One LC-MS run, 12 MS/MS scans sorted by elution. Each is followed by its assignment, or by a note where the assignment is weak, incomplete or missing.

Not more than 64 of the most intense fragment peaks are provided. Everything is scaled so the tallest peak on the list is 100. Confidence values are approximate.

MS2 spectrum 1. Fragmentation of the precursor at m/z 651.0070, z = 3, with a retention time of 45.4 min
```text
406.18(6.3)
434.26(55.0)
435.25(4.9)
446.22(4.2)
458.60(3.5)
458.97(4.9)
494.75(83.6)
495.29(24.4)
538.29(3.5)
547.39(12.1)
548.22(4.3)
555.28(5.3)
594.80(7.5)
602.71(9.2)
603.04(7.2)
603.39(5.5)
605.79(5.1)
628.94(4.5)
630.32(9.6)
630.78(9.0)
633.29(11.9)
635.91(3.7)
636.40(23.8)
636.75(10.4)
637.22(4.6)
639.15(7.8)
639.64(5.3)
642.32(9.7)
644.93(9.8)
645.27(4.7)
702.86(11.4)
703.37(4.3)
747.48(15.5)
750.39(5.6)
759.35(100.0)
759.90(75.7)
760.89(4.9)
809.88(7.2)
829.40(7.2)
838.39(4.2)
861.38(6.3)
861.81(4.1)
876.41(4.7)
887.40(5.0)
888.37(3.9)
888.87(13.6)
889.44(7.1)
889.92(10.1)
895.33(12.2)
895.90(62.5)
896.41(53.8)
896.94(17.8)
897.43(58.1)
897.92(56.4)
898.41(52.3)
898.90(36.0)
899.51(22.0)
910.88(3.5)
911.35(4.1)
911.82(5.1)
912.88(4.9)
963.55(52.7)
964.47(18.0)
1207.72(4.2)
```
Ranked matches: {"(tmtpro)-EPGREDSETVLTGTR": "secure"}
Backbone bonds with an ion: 8 of 14
Neutral mass: 1949.999 Da
Peak annotations: y4 or b1 434.26 | b6++ 494.75 | b7++ 538.29 | y5 547.39 | y5 isotope 548.22 | b8++ 602.71 | b10++ 702.86 | y7 747.48 | y14++ or b11++ 759.35 | b12++ 809.88 | b13++ 838.39 | b14++ 888.87 | y9 963.55 | y9 isotope 964.47 | y11 1207.72

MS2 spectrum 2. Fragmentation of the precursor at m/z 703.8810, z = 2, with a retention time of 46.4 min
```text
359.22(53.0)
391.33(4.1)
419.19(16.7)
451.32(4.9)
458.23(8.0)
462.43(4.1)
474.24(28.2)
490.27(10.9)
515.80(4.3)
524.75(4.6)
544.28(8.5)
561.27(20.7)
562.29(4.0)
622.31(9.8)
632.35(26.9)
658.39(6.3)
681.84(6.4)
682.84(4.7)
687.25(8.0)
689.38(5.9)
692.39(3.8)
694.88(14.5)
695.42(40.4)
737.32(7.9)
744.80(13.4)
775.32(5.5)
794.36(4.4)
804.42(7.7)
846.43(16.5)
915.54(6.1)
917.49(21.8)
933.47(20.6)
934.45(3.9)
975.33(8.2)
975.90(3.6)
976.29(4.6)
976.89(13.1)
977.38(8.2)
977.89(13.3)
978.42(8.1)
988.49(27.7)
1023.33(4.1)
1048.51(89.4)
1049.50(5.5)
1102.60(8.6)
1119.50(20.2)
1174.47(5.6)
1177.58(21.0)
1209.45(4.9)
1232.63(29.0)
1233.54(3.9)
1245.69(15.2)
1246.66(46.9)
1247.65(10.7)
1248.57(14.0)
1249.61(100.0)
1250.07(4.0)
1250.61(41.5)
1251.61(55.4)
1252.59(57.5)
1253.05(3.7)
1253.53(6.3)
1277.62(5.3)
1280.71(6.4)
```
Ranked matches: {"(tmtpro)-NAAAATEDAIR": "secure"}
Backbone bonds with an ion: 9 of 10
Neutral mass: 1405.747 Da
Peak annotations: y3 359.22 | a1 391.33 | b1 419.19 | y4 474.24 | b2 490.27 | b3-NH3 544.28 | b3 561.27 | b3 isotope 562.29 | b4 632.35 | y6-NH3 687.25 | parent-H2O++ 694.88 | y7 775.32 | b6 804.42 | y8 846.43 | b7-H2O 915.54 | y9 917.49 | b7 933.47 | b7 isotope 934.45 | y10 988.49 | b8 1048.51 | b8 isotope 1049.50 | b9-NH3 1102.60 | b9 1119.50 | b10 1232.63 | b10 isotope 1233.54

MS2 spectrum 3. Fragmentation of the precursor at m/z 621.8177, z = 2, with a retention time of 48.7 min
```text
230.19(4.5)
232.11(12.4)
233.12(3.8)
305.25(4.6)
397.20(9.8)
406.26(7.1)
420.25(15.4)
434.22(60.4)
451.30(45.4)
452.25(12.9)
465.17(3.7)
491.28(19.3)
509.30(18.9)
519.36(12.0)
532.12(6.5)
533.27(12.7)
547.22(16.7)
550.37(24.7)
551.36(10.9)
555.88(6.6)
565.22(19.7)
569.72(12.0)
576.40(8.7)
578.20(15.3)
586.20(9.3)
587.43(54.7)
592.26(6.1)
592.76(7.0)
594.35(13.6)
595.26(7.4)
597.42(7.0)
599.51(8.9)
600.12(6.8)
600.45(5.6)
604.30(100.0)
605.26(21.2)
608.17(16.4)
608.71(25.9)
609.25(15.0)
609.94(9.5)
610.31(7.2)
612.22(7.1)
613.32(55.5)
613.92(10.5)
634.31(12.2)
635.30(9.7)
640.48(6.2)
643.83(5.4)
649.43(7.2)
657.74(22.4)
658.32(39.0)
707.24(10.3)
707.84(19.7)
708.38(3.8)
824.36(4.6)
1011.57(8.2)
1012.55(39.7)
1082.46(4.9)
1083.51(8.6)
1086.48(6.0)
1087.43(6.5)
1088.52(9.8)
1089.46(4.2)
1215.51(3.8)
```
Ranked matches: {"(tmtpro)-DVDYVDGR": "probable"}
Backbone bonds with an ion: 4 of 7
Neutral mass: 1241.621 Da
Peak annotations: y2 232.11 | y5++ 305.25 | b1 420.25 | a2 491.28 | b2 519.36 | y5-NH3 592.26 | b3 634.31 | y6-NH3 707.24 | b6 1011.57

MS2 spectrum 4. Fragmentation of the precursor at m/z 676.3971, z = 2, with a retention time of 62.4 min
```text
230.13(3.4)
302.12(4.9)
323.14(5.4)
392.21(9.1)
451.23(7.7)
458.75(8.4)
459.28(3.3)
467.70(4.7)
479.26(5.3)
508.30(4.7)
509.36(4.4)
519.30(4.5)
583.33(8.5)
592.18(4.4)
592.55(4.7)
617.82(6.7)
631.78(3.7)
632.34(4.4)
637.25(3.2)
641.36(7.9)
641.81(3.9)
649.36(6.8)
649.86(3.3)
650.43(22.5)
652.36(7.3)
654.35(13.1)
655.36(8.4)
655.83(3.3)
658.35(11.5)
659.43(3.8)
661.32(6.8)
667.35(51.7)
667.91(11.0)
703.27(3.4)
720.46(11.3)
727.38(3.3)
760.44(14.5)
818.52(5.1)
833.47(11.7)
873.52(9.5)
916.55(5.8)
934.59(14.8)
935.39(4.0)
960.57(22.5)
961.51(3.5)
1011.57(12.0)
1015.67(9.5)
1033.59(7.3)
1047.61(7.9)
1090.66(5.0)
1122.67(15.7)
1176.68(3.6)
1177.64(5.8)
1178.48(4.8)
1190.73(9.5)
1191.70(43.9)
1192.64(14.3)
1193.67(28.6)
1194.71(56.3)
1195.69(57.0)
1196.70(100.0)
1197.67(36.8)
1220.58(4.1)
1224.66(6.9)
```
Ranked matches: {"(tmtpro)-SSLGALTVGSR": "secure"}
Backbone bonds with an ion: 10 of 10
Neutral mass: 1350.780 Da
Peak annotations: y3-NH3 302.12 | b1 392.21 | a2 451.23 | b2 479.26 | y5 519.30 | y6 632.34 | b4 649.36 | parent-H2O++ 667.35 | b5 720.46 | y8 760.44 | b6 833.47 | y9 873.52 | b7-H2O 916.55 | b7 934.59 | y10 960.57 | y10 isotope 961.51 | b8-H2O 1015.67 | b8 1033.59 | b9 1090.66 | b10 1177.64 | b10 isotope 1178.48

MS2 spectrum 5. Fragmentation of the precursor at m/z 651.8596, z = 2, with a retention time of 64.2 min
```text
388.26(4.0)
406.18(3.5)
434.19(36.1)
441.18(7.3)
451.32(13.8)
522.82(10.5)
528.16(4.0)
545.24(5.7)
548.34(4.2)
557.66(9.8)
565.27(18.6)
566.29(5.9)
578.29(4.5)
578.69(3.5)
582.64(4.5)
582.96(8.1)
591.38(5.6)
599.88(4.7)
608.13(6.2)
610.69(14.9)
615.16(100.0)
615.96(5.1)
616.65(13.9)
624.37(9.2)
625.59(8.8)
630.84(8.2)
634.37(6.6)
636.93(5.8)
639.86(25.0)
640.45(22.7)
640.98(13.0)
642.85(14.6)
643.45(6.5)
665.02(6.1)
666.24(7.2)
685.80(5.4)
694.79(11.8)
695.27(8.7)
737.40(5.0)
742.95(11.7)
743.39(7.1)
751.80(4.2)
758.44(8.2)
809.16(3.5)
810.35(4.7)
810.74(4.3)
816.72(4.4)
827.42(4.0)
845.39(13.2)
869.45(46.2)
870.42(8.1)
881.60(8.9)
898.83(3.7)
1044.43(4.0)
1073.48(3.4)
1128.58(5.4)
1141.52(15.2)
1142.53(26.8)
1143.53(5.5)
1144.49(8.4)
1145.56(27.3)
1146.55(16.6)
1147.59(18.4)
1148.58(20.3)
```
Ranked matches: {"(tmtpro)-EPNISPWR": "probable"}
Backbone bonds with an ion: 4 of 7
Neutral mass: 1301.705 Da
Peak annotations: a1 406.18 | b1 434.19 | y3-NH3 441.18 | y4-NH3 528.16 | y4 545.24 | parent-H2O++ 642.85 | b4 758.44 | b5-H2O 827.42 | b5 845.39 | y7 869.45 | y7 isotope 870.42 | b7 1128.58

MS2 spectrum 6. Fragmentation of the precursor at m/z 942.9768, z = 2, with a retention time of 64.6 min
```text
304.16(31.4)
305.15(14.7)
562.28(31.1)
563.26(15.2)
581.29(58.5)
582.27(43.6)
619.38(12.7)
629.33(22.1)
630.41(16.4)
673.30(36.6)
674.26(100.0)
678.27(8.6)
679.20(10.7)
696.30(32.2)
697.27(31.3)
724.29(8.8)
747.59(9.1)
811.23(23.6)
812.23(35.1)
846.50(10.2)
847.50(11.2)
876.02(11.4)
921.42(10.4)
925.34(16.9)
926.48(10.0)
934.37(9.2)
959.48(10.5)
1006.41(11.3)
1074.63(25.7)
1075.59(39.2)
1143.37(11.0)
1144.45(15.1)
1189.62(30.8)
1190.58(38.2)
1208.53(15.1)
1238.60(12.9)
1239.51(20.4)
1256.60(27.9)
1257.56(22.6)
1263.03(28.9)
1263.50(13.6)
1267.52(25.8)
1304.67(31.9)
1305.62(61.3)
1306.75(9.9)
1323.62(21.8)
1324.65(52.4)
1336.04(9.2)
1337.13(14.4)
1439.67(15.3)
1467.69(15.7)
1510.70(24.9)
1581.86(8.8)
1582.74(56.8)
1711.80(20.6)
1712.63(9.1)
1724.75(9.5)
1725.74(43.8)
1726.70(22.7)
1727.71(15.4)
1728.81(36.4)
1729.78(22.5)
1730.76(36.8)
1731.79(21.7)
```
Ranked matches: {"(tmtpro)-AADSTEYTLPIDER": "probable"}
Backbone bonds with an ion: 5 of 13
Neutral mass: 1883.939 Da
Peak annotations: y2 304.16 | b3 562.28 | b3 isotope 563.26 | y5 629.33 | y6-H2O 724.29 | y8 1006.41 | b8 1143.37 | b9-H2O 1238.60 | b9 1256.60 | b9 isotope 1257.56 | y11 1323.62 | b12 1581.86

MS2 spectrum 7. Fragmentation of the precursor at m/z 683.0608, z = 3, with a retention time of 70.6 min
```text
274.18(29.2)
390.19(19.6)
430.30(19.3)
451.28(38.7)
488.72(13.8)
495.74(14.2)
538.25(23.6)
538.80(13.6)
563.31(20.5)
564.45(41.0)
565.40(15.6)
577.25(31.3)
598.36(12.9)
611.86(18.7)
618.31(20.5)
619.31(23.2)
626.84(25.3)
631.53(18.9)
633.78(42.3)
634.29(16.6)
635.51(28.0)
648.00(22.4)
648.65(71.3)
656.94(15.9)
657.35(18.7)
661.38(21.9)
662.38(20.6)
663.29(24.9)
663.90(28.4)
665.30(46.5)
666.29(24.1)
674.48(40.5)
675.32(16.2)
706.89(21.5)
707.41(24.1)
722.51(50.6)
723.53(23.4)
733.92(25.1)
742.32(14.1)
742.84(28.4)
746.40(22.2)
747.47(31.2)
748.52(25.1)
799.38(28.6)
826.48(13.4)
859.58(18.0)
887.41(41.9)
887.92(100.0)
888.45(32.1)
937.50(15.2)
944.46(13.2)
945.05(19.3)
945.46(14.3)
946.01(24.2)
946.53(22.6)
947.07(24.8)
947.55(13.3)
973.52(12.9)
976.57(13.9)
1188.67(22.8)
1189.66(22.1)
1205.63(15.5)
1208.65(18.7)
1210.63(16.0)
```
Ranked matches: {"(tmtpro)-GGIVDEEALHSALK(tmtpro)": "secure"}
Backbone bonds with an ion: 7 of 13
Neutral mass: 2046.161 Da
Peak annotations: y1 451.28 | y2 564.45 | y2 isotope 565.40 | b4 631.53 | y3 635.51 | b10++ 663.29 | b11++ 706.89 | y4 722.51 | y4 isotope 723.53 | b12++ 742.84 | b5 746.40 | b13++ 799.38 | y5 859.58 | b9 1188.67

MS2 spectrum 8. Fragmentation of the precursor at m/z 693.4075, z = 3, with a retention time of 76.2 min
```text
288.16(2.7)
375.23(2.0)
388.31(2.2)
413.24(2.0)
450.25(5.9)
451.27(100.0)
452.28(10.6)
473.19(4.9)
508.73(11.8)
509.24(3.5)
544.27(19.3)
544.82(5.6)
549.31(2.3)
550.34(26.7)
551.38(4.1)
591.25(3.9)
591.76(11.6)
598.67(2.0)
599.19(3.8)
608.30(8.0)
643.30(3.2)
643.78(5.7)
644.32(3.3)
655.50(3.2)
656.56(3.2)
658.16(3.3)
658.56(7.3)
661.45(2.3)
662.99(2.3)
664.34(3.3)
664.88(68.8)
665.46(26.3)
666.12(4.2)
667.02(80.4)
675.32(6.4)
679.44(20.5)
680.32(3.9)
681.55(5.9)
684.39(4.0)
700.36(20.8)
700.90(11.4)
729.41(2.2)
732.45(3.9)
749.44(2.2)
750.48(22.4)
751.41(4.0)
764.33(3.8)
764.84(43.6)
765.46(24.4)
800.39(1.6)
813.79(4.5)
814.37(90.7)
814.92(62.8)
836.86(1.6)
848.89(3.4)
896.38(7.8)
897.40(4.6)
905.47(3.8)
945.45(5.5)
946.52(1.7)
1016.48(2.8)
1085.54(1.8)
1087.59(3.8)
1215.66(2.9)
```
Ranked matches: {"(tmtpro)-GGTAPSAVAAQLAEVK(tmtpro)": "secure"}
Backbone bonds with an ion: 9 of 15
Neutral mass: 2077.201 Da
Peak annotations: y1 451.27 | y1 isotope 452.28 | b9++ 508.73 | b10++ 544.27 | y2 550.34 | y2 isotope 551.38 | b4 591.25 | y3-H2O 661.45 | b12++ 664.88 | y3 679.44 | y3 isotope 680.32 | b13++ 700.36 | y4-H2O 732.45 | y4 750.48 | y4 isotope 751.41 | b14++ 764.84 | b15++ 814.37 | b8 945.45 | b8 isotope 946.52 | b9 1016.48 | b10 1087.59 | b11 1215.66

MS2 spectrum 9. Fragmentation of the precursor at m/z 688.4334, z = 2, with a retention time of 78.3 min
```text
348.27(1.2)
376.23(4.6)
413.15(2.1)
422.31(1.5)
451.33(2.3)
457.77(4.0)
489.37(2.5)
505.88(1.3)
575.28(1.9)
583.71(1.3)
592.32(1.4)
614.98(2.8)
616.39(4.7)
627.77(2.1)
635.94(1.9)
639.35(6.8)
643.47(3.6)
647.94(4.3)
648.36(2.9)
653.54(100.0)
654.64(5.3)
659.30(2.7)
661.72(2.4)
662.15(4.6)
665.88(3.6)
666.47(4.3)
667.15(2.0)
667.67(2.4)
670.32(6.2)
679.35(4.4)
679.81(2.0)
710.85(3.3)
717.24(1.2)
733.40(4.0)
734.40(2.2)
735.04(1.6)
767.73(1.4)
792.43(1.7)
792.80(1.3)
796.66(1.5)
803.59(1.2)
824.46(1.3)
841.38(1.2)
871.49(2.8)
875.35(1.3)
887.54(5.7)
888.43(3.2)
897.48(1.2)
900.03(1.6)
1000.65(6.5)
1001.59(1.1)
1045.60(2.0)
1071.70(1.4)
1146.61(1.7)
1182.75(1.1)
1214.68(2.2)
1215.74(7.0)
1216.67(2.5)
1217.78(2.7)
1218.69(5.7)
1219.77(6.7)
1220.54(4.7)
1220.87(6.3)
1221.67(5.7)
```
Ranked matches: {"(tmtpro)-ALGITTALVGR": "probable"}
Backbone bonds with an ion: 4 of 10
Neutral mass: 1374.852 Da
Peak annotations: b1 376.23 | b2 489.37 | y6 616.39 | b4 659.30 | y9 887.54 | y9 isotope 888.43 | y10 1000.65 | y10 isotope 1001.59

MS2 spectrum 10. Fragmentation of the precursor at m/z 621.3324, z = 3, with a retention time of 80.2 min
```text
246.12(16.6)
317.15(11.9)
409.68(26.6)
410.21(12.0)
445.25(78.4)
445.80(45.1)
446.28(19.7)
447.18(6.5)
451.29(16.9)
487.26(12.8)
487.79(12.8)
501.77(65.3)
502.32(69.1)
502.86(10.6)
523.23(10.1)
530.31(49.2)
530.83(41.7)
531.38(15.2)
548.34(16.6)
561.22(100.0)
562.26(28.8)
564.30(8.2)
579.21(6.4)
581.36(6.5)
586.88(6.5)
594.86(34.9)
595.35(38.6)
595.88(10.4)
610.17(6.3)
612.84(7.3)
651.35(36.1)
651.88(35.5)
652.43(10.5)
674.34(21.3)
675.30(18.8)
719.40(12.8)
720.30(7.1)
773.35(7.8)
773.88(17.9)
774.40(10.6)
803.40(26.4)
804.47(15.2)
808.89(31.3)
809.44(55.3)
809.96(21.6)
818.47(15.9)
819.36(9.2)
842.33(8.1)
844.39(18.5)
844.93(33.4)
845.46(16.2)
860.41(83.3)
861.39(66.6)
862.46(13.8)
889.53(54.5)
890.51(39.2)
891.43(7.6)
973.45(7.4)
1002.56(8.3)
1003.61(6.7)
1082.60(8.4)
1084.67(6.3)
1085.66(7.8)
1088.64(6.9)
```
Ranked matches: {"(tmtpro)-AIDDVALGELDEAAR": "secure"}
Backbone bonds with an ion: 11 of 14
Neutral mass: 1860.975 Da
Peak annotations: y2 246.12 | y3 317.15 | y4 446.28 | y4 isotope 447.18 | y9++ 487.26 | b7++ 501.77 | y10++ 523.23 | b8++ 530.31 | y5 561.22 | y5 isotope 562.26 | b9++ 594.86 | b10++ 651.35 | y6 674.34 | b4 719.40 | b4 isotope 720.30 | b12++ 773.88 | y7 803.40 | y7 isotope 804.47 | b13++ 808.89 | b5 818.47 | b5 isotope 819.36 | b14++ 844.93 | y8 860.41 | b6 889.53 | b6 isotope 890.51 | y9 973.45 | b7 1002.56 | b7 isotope 1003.61

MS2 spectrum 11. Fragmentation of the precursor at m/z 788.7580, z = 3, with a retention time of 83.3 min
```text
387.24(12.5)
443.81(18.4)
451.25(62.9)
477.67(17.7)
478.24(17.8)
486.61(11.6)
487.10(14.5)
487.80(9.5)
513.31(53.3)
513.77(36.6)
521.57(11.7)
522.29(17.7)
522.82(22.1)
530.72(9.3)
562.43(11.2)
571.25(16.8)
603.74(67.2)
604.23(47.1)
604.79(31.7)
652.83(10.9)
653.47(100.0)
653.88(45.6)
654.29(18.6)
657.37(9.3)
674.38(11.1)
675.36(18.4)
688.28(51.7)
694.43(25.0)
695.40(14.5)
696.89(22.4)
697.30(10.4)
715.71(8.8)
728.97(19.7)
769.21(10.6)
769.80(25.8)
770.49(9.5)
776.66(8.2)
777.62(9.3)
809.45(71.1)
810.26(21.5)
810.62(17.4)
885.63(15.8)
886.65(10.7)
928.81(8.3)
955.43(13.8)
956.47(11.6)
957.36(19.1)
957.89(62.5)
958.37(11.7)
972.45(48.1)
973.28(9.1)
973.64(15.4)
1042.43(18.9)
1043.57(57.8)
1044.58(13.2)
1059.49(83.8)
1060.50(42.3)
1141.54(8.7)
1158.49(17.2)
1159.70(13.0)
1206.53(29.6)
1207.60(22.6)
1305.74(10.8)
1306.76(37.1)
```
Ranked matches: {"(tmtpro)-LAEGPLSAYVSYDNEK(tmtpro)": "secure"}
Backbone bonds with an ion: 9 of 15
Neutral mass: 2363.252 Da
Peak annotations: y1 451.25 | b8-H2O++ 513.31 | b8++ 522.29 | b9++ 603.74 | b10++ 653.47 | b4-H2O 657.37 | b4 675.36 | y3 694.43 | y3 isotope 695.40 | y9++ or b11++ 696.89 | y4 809.45 | y4 isotope 810.26 | b6 885.63 | b6 isotope 886.65 | y5-NH3 955.43 | b15++ 957.89 | y5 972.45 | y5 isotope 973.28 | y6-NH3 1042.43 | b8 1043.57 | b8 isotope 1044.58 | y6 1059.49 | y6 isotope 1060.50 | y7-NH3 1141.54 | y7 1158.49 | b10 1305.74

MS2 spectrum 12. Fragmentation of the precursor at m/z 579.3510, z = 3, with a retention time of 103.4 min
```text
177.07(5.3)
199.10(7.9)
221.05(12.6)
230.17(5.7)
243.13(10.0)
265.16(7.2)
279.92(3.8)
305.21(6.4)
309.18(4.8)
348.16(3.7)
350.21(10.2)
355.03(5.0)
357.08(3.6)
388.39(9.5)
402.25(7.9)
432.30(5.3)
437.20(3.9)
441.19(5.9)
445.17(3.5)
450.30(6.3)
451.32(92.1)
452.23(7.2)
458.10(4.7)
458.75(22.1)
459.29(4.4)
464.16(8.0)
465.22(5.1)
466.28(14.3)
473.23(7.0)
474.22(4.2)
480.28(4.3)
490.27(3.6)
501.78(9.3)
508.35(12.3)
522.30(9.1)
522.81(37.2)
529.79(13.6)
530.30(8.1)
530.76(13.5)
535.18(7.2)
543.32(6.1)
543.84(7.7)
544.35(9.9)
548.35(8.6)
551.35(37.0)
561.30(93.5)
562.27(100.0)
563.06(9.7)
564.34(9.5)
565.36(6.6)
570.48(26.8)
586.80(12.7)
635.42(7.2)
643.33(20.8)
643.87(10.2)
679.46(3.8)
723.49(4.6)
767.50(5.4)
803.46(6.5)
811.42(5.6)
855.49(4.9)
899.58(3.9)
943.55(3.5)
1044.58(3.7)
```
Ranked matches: {"(tmtpro)-DPWWLVALK(tmtpro)": "favoured", "(tmtpro)-PELATGVEALK(tmtpro)": "outside chance"}
Different peptides fit this precursor.
Neutral mass: 1735.031 Da
Peak annotations for the leading candidate: y1 451.32 | y1 isotope 452.23 | b5++ 501.78 | b6++ 551.35 | y2 564.34 | b7++ 586.80 | y3 635.42 | b8++ 643.33

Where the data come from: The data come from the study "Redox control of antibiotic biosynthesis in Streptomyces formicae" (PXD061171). Sampled organism(s): Streptomyces formicae. The sample: material: whole-cell biomass; medium: SFM agar; time: 5 days growth. The sample was digested using trypsin. MS/MS on Orbitrap Eclipse, fragmentation by CID. Fragments were measured at unit resolution, so match them within 0.5 m/z.